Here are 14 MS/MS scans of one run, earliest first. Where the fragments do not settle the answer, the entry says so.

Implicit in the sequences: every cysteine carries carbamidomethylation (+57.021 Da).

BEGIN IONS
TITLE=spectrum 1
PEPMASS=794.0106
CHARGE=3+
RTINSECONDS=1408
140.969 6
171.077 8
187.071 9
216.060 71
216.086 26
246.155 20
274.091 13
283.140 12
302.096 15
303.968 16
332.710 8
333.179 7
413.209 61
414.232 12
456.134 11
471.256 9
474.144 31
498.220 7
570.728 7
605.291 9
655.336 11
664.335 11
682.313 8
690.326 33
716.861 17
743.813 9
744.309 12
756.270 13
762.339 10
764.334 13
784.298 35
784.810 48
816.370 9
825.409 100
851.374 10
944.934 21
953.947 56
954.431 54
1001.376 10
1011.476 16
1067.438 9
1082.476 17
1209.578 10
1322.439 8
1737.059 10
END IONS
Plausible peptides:
#1 GDDGEPGQTGSP[+15.9949]GPTGEP[+15.9949]GPSGPP[+15.9949]GK (35%)
Fragment ions: 414.232 y4, 471.256 y5, 655.336 y7, 825.409 y9, 413.209 y9^2+, 1011.476 y11, 1209.578 y13, 605.291 y13^2+, 690.326 y15^2+, 762.339 y17^2+, 953.947 y21^2+, 474.144 b5, 756.270 b8, 1001.376 b11, 944.934 y21-H2O^2+, 456.134 b5-H2O, 171.077 P[+15.9949]G internal, 187.071 GE internal, 283.140 PGQ internal, 302.096 DGE internal, 498.220 PTGEP[+15.9949] internal

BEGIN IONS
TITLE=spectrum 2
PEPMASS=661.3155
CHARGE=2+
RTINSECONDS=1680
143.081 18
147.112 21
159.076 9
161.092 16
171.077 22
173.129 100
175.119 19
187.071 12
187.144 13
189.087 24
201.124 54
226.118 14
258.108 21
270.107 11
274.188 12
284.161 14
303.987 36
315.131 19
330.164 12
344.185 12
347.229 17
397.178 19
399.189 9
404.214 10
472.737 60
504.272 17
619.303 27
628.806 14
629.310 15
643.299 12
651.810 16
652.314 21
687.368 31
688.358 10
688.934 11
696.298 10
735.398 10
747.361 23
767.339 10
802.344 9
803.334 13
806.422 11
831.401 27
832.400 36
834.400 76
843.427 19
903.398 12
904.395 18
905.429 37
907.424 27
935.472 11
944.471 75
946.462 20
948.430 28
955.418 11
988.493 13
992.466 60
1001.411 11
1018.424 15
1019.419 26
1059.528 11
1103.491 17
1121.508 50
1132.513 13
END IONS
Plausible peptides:
#1 SLESASQDTEVR (99%)
Monoisotopic mass: 1320.6157 Da
Explained intensity: 37%
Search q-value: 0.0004
Taxon: Bos taurus
Residues whose order the peaks leave open: S1-L2, T9-E10
Fragment ions: 175.119 y1, 274.188 y2, 504.272 y4, 619.303 y5, 747.361 y6, 834.400 y7, 905.429 y8, 992.466 y9, 1121.508 y10, 201.124 b2, 330.164 b3, 1103.491 y10-H2O, 399.189 b4-H2O, 173.129 a2, 652.314 prec-H2O^2+

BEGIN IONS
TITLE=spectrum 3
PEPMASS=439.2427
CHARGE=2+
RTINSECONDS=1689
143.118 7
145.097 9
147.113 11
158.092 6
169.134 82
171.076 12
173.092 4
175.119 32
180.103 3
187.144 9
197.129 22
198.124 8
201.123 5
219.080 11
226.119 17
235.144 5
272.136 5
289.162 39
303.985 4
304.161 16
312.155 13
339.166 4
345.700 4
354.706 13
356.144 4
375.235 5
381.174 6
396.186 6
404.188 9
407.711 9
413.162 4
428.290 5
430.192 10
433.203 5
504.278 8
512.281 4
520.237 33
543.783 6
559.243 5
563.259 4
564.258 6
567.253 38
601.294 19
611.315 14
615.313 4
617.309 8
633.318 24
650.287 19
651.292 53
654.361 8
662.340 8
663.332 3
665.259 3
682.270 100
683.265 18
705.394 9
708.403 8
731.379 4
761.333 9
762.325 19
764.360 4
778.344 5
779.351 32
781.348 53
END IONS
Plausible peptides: no peptide assigned

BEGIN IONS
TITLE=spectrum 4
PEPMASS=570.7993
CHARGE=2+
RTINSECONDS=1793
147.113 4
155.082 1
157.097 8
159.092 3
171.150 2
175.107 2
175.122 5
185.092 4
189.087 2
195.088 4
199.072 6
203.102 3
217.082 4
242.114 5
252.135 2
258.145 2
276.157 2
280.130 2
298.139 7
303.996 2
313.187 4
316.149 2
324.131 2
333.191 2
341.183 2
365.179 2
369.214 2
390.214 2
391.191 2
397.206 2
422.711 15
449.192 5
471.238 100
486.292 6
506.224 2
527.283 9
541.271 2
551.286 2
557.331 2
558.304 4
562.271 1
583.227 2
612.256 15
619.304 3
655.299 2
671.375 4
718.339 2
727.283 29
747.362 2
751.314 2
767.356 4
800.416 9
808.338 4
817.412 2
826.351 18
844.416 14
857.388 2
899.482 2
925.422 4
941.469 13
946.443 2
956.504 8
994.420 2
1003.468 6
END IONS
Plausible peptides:
#1 SPGVENAPIEK (99%)
Monoisotopic mass: 1139.5823 Da
Explained intensity: 19%
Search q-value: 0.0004
Taxon: Bos taurus
Residues whose order the peaks leave open: P8-I9
Fragment ions: 147.113 y1, 276.157 y2, 486.292 y4, 557.331 y5, 671.375 y6, 800.416 y7, 899.482 y8, 956.504 y9, 527.283 y10^2+, 185.092 b2, 242.114 b3, 341.183 b4, 655.299 b7, 258.145 y2-H2O, 157.097 a2, 313.187 a4

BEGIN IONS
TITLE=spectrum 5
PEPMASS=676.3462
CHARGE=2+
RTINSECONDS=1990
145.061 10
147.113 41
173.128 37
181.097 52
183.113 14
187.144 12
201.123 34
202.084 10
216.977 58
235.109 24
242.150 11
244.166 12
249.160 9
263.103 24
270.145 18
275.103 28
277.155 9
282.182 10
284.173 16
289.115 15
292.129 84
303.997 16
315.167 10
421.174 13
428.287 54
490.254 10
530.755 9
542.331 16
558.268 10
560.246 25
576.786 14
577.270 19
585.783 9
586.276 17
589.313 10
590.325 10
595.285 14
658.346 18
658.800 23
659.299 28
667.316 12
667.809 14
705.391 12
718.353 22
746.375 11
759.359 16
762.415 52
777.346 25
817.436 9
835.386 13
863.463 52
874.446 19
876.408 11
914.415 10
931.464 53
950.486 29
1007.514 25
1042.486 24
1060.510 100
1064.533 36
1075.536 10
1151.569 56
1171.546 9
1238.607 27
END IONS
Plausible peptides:
#1 ISSGGSTGYNPALK (99%)
Monoisotopic mass: 1350.6779 Da
Explained intensity: 36%
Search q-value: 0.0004
Residues whose order the peaks leave open: P11-L13
Fragment ions: 147.113 y1, 428.287 y4, 542.331 y5, 705.391 y6, 762.415 y7, 863.463 y8, 950.486 y9, 1007.514 y10, 1064.533 y11, 1151.569 y12, 1238.607 y13, 201.123 b2, 183.113 b2-H2O, 270.145 b3-H2O, 173.128 a2, 202.084 SGG internal, 282.182 PAL internal, 289.115 SSGG internal

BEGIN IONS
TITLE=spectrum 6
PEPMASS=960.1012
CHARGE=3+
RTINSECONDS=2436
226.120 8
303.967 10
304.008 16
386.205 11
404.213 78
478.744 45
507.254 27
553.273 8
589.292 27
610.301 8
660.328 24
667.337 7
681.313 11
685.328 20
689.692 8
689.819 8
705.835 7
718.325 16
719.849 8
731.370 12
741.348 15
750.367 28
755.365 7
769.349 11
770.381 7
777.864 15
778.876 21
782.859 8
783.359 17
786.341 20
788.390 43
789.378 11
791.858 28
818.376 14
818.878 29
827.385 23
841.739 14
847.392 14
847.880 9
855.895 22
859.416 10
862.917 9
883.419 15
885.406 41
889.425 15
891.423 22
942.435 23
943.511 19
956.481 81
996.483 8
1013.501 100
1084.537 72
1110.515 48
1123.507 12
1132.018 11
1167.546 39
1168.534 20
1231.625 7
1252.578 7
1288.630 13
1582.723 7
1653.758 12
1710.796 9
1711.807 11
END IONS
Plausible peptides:
#1 EKSSETN[+0.9840]GYLDSAQEGPAAGPGEPGTTAR (55%)
Fragment ions: 731.370 y7, 788.390 y8, 1013.501 y11, 507.254 y11^2+, 1084.537 y12, 827.385 y18^2+, 770.381 y8-H2O, 996.483 y11-NH3, 818.878 y18-NH3^2+, 226.120 GPA internal

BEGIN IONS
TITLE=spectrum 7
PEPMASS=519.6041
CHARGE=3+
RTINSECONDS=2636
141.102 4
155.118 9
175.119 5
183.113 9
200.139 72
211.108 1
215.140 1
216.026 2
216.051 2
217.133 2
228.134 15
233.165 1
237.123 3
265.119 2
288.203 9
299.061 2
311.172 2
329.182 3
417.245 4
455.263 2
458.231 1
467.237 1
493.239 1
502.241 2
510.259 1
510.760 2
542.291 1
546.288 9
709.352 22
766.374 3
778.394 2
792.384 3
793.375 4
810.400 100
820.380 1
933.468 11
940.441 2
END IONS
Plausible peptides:
#1 TDAGLVTVEQSPPGGK with an M+1 precursor (55%)
Fragment ions: 455.263 y5, 228.134 y5^2+, 542.291 y6, 458.231 b5

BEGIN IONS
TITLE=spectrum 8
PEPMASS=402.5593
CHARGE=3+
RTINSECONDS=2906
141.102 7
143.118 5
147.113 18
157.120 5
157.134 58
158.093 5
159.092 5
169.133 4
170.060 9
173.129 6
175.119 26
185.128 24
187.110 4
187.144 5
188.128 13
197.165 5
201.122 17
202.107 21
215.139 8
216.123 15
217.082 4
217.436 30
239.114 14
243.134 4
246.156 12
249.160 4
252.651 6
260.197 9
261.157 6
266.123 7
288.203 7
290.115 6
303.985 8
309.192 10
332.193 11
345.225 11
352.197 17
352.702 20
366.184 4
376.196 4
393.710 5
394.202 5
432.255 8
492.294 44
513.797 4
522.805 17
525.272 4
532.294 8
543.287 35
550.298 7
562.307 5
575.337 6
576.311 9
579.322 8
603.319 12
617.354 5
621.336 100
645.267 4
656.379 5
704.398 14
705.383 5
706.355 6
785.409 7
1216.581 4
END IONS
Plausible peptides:
#1 THLPTIE[-18.0106]SAVR (85%)
Monoisotopic mass: 1204.6564 Da
Explained intensity: 21%
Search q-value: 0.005
Taxon: Bos taurus
Residues whose order the peaks leave open: T1-H2, P4-T5, A9-V10
Fragment ions: 175.119 y1, 345.225 y3, 432.255 y4, 543.287 y5, 656.379 y6, 239.114 b2, 352.197 b3, 550.298 b5, 332.193 b6^2+, 158.093 y1-NH3, 525.272 y5-H2O, 216.123 b4-H2O^2+, 532.294 b5-H2O

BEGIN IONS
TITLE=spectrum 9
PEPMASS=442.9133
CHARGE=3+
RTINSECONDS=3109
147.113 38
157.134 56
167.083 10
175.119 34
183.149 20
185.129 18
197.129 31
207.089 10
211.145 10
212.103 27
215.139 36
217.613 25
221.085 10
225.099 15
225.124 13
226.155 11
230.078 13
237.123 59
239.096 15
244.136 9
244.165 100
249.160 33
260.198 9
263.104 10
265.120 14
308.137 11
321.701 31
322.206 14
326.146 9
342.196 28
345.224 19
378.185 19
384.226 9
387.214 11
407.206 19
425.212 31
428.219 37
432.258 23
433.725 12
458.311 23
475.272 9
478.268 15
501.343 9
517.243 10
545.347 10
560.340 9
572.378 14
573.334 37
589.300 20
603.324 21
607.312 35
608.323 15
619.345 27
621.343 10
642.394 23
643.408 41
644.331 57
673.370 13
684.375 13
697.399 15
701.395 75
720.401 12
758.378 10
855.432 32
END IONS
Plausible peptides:
#1 EIHLQVQYAPK with an M+1 precursor (98%)
Monoisotopic mass: 1324.7139 Da
Explained intensity: 20%
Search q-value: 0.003
Taxon: Bos taurus
Residues whose order the peaks leave open: E1-Q5, Y8-A9
Fragment ions: 147.113 y1, 244.165 y2, 478.268 y4, 621.343 b5, 720.401 b6, 226.155 y2-H2O, 589.300 y5-NH3, 225.124 b2-H2O, 475.272 b4-H2O, 603.324 b5-H2O, 215.139 a2

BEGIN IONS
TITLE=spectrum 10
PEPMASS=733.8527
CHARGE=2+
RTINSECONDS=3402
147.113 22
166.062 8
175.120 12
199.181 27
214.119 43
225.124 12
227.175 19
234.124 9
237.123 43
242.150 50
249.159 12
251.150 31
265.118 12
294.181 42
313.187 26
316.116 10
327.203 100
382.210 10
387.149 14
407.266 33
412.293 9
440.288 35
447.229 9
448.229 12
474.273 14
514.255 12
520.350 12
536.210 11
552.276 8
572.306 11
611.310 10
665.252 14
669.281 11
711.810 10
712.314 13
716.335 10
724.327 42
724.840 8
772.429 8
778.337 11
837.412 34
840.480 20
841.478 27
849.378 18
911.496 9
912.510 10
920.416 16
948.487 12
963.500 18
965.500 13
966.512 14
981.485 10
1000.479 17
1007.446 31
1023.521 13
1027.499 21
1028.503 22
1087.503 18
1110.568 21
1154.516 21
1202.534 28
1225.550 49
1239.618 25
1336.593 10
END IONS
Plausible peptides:
#1 LQAFSAAIENCN[+0.9840]K (70%)
#2 LQAFSAAIEN[+0.9840]CNK (25%)
The peaks do not settle the modification site.
Taxon: Bos taurus
Fragment ions for the first candidate: 147.113 y1, 536.210 y4, 665.252 y5, 778.337 y6, 849.378 y7, 920.416 y8, 1007.446 y9, 1154.516 y10, 1225.550 y11, 242.150 b2, 313.187 b3, 1336.593 y12-NH3, 225.124 b2-NH3, 1028.503 b10-NH3, 724.840 prec-H2O^2+

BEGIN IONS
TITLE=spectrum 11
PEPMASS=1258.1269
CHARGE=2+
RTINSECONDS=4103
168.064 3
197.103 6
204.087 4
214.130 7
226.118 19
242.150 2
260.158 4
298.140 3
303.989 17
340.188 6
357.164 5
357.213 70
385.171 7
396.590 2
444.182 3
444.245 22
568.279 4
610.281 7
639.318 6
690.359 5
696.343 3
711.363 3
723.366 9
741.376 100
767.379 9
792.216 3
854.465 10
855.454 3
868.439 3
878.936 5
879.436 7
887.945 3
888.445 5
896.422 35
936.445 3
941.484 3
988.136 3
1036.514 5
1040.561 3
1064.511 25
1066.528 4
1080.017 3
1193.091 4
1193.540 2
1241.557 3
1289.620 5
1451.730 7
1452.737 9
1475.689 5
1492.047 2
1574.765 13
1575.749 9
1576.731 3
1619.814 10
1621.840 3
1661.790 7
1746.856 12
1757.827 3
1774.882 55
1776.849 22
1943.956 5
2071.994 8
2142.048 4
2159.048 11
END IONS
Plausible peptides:
#1 GRPQEAGAEPAPQGEVSLPAESPQL (99%)
Monoisotopic mass: 2514.2350 Da
Explained intensity: 81%
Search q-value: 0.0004
Residues whose order the peaks leave open: G1-R2, P3-E5, P10-A11, P12-Q13, G14-E15, P19-E21, Q24-L25
Fragment ions: 260.158 y2, 357.213 y3, 444.245 y4, 741.376 y7, 854.465 y8, 941.484 y9, 1040.561 y10, 1451.730 y14, 1619.814 y16, 214.130 b2, 568.279 b5, 639.318 b6, 696.343 b7, 767.379 b8, 896.422 b9, 1064.511 b11, 1289.620 b13, 1475.689 b15, 1574.765 b16, 1661.790 b17, 1774.882 b18, 887.945 b18^2+, 2071.994 b21, 1036.514 b21^2+, 2159.048 b22, 1080.017 b22^2+, 242.150 y2-H2O, 340.188 y3-NH3, 723.366 y7-H2O, 197.103 b2-NH3, 1757.827 b18-NH3, 878.936 b18-H2O^2+, 879.436 b18-NH3^2+, 2142.048 b22-NH3, 226.118 PQ internal, 298.140 AEP internal, 385.171 PAES internal, 610.281 PAESPQ internal, 888.445 b18^2+ isotope, 1452.737 y14 isotope

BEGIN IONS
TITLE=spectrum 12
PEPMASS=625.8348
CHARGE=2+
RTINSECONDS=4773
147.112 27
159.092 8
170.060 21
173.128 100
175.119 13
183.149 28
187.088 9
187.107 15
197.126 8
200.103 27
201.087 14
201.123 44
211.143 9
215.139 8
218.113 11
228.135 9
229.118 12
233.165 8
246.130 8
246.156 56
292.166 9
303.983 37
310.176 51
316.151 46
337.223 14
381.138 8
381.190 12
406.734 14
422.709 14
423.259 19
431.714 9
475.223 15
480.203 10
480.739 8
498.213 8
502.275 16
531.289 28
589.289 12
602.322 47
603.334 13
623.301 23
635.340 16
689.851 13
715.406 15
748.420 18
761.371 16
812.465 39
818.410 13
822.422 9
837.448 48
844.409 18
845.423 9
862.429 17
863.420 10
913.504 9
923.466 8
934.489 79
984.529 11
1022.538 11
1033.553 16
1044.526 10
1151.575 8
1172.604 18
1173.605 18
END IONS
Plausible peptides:
#1 VPP[+15.9949]P[+15.9949]P[+15.9949]NRAGAAR (25%)
Fragment ions: 175.119 y1, 246.156 y2, 715.406 y7, 1151.575 y11, 197.126 b2, 310.176 b3, 934.489 b9, 292.166 b3-H2O

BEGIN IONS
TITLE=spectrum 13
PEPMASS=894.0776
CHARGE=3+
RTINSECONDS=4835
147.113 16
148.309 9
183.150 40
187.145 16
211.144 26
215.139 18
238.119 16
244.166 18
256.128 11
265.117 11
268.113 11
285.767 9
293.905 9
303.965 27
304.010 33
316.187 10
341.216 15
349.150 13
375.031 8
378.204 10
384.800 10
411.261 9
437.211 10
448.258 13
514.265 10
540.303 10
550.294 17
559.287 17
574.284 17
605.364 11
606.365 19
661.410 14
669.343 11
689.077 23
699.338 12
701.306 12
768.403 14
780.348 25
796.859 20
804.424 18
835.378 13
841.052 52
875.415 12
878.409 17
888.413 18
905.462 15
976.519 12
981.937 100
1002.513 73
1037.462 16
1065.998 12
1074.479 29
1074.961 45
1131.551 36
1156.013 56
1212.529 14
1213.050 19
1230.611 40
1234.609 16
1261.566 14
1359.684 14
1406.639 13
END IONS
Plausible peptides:
#1 GTPLYGQPSWWGDDEADEQRPFK with an M+1 precursor (90%)
Monoisotopic mass: 2678.2037 Da
Explained intensity: 33%
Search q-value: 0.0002
Taxon: Bos taurus
Residues whose order the peaks leave open: G1-T2, G6-Q7, P8-W10, G12-D17, E18-F22
Fragment ions: 147.113 y1, 804.424 y6, 1406.639 y12, 796.859 y13^2+, 981.937 y16^2+, 1074.479 y18^2+, 1156.013 y19^2+, 1212.529 y20^2+, 841.052 y21^3+, 256.128 b3, 1037.462 y17-NH3^2+, 238.119 b3-H2O, 514.265 b5-H2O, 699.338 b7-H2O, 349.150 YGQ internal, 559.287 PLYGQ internal

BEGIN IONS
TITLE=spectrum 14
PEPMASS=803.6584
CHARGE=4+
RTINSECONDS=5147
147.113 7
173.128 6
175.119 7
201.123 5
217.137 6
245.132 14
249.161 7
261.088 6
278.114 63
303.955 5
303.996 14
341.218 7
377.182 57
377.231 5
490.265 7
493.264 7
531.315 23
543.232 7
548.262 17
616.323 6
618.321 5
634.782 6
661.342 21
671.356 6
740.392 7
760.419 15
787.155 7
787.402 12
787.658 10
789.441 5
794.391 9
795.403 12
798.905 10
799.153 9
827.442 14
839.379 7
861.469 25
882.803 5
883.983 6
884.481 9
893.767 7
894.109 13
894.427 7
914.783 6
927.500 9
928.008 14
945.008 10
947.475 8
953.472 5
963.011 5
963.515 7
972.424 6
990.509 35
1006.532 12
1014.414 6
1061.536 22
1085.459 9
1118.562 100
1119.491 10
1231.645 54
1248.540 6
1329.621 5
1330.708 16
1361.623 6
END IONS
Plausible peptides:
#1 DAM[+15.9949]TEHALEALSASLGTRKPEPELDPSSIK with an M+2 precursor (90%)
Monoisotopic mass: 3208.5922 Da
Explained intensity: 28%
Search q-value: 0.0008
Residues whose order the peaks leave open: D1-E5, H6-E9, G16-E21, P22-D25, P26-I29
Fragment ions: 147.113 y1, 531.315 y5, 493.264 y9^2+, 827.442 y15^2+, 883.983 y16^2+, 927.500 y17^2+, 963.011 y18^2+, 1006.532 y19^2+, 671.356 y19^3+, 882.803 y25^3+, 1014.414 b9, 1085.459 b10, 543.232 b10^2+, 893.767 b25^3+, 661.342 y12-H2O^2+, 787.155 prec-CH4SO^4+, 798.905 prec-NH3^4+, 787.402 prec-CH4SO^4+ isotope, 787.658 prec-CH4SO^4+ 2nd isotope, 799.153 prec-NH3^4+ isotope, 884.481 y16^2+ isotope, 894.109 b25^3+ isotope, 928.008 y17^2+ isotope, 963.515 y18^2+ isotope

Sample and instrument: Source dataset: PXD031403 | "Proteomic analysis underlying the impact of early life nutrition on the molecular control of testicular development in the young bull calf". Sample species: Bos taurus. Sample conditions: material: testes parenchyma. Proteolytic enzyme: trypsin. Acquisition details: instrument Q Exactive, fragmentation HCD.